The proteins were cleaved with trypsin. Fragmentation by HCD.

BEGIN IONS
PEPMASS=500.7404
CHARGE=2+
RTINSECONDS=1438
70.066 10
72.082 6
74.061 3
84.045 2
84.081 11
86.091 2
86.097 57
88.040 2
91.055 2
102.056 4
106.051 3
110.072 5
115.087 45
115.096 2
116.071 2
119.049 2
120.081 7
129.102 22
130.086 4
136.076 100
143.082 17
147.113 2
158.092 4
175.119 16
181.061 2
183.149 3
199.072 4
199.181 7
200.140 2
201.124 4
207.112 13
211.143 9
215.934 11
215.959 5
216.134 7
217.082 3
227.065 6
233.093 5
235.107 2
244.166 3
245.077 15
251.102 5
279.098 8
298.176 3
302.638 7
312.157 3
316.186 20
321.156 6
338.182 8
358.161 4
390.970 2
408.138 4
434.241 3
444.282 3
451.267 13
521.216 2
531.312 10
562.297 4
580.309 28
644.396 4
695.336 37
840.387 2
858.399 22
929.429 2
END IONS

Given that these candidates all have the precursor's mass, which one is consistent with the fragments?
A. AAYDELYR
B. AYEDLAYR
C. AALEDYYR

A
Matching b and y ions: 8 for A, 4 for B and 5 for C.

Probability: 99%
Labelled peaks: 136.076 (imm. Y); 86.097 (imm. L/I); 115.087 (a2); 695.336 (y5); 580.309 (y4); 858.399 (y6); 143.082 (b2); 175.119 (y1); 245.077 (int(DE)); 207.112 (int(AY-CO)); 451.267 (y3); 279.098 (int(YD)); 338.182 (y2); 227.065 (int(DE-H2O)); 321.156 (y2-NH3); 251.102 (int(YD-CO)); 562.297 (y4-H2O); 408.138 (int(YDE)); 102.056 (imm. E); 358.161 (int(DEL)); 158.092 (y1-NH3); 217.082 (int(DE-CO)); 434.241 (y3-NH3); 235.107 (int(AY)); 84.045 (imm. E-H2O); 88.040 (imm. D); 929.429 (y7); 840.387 (y6-H2O)